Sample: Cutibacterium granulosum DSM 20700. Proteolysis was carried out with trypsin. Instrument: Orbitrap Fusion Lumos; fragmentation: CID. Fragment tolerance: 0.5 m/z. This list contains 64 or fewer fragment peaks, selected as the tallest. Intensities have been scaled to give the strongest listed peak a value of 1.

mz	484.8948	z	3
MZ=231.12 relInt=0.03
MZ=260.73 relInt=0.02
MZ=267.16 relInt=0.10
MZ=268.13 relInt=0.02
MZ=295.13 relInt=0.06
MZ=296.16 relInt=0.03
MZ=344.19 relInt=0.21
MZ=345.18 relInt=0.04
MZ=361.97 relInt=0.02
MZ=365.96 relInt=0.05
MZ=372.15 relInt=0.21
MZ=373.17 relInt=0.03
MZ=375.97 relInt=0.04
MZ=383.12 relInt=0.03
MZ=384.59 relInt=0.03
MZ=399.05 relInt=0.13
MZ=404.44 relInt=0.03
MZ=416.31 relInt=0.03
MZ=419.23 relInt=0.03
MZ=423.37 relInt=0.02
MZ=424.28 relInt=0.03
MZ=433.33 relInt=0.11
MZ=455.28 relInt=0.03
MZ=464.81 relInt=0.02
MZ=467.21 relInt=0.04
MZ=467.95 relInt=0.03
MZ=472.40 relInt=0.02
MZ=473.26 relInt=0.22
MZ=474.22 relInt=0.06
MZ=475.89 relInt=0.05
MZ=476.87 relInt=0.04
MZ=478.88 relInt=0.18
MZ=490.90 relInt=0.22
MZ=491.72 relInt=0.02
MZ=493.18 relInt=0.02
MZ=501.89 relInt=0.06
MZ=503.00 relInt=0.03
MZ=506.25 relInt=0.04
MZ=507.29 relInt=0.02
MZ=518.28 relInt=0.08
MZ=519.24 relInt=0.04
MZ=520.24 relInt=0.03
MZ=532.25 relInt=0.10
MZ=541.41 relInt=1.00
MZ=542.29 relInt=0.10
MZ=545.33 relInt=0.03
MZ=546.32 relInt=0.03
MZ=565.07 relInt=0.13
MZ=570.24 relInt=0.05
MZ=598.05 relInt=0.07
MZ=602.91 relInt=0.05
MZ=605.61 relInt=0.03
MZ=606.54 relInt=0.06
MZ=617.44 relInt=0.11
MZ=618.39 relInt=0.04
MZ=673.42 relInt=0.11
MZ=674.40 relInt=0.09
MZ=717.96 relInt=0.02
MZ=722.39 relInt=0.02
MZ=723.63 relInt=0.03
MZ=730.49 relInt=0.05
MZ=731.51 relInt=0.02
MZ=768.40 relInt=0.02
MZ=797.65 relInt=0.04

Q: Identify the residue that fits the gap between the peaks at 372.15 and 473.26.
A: Subtraction gives 101.11, which matches the residue mass of threonine (T) (101.05).

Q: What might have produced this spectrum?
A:
1) [-17.0265]-QFITDDMVHAHR - 0.99

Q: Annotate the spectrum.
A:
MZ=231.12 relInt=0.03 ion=a2
MZ=260.73 relInt=0.02 ion=none
MZ=267.16 relInt=0.10 ion=none
MZ=268.13 relInt=0.02 ion=none
MZ=295.13 relInt=0.06 ion=none
MZ=296.16 relInt=0.03 ion=none
MZ=344.19 relInt=0.21 ion=a3
MZ=345.18 relInt=0.04 ion=none
MZ=361.97 relInt=0.02 ion=none
MZ=365.96 relInt=0.05 ion=none
MZ=372.15 relInt=0.21 ion=b3
MZ=373.17 relInt=0.03 ion=b3 iso1
MZ=375.97 relInt=0.04 ion=none
MZ=383.12 relInt=0.03 ion=y3
MZ=384.59 relInt=0.03 ion=none
MZ=399.05 relInt=0.13 ion=y10+++
MZ=404.44 relInt=0.03 ion=none
MZ=416.31 relInt=0.03 ion=none
MZ=419.23 relInt=0.03 ion=none
MZ=423.37 relInt=0.02 ion=none
MZ=424.28 relInt=0.03 ion=none
MZ=433.33 relInt=0.11 ion=y7++
MZ=455.28 relInt=0.03 ion=none
MZ=464.81 relInt=0.02 ion=none
MZ=467.21 relInt=0.04 ion=none
MZ=467.95 relInt=0.03 ion=none
MZ=472.40 relInt=0.02 ion=none
MZ=473.26 relInt=0.22 ion=b4
MZ=474.22 relInt=0.06 ion=b4 iso1
MZ=475.89 relInt=0.05 ion=none
MZ=476.87 relInt=0.04 ion=none
MZ=478.88 relInt=0.18 ion=prec-H2O+++
MZ=490.90 relInt=0.22 ion=y8++
MZ=491.72 relInt=0.02 ion=none
MZ=493.18 relInt=0.02 ion=none
MZ=501.89 relInt=0.06 ion=none
MZ=503.00 relInt=0.03 ion=none
MZ=506.25 relInt=0.04 ion=none
MZ=507.29 relInt=0.02 ion=none
MZ=518.28 relInt=0.08 ion=none
MZ=519.24 relInt=0.04 ion=none
MZ=520.24 relInt=0.03 ion=none
MZ=532.25 relInt=0.10 ion=y9-H2O++
MZ=541.41 relInt=1.00 ion=y9++
MZ=542.29 relInt=0.10 ion=none
MZ=545.33 relInt=0.03 ion=none
MZ=546.32 relInt=0.03 ion=none
MZ=565.07 relInt=0.13 ion=none
MZ=570.24 relInt=0.05 ion=none
MZ=598.05 relInt=0.07 ion=none
MZ=602.91 relInt=0.05 ion=none
MZ=605.61 relInt=0.03 ion=none
MZ=606.54 relInt=0.06 ion=none
MZ=617.44 relInt=0.11 ion=none
MZ=618.39 relInt=0.04 ion=none
MZ=673.42 relInt=0.11 ion=none
MZ=674.40 relInt=0.09 ion=none
MZ=717.96 relInt=0.02 ion=none
MZ=722.39 relInt=0.02 ion=none
MZ=723.63 relInt=0.03 ion=none
MZ=730.49 relInt=0.05 ion=none
MZ=731.51 relInt=0.02 ion=none
MZ=768.40 relInt=0.02 ion=none
MZ=797.65 relInt=0.04 ion=none

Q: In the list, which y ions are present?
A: y3, y7, y8, y9 and y10.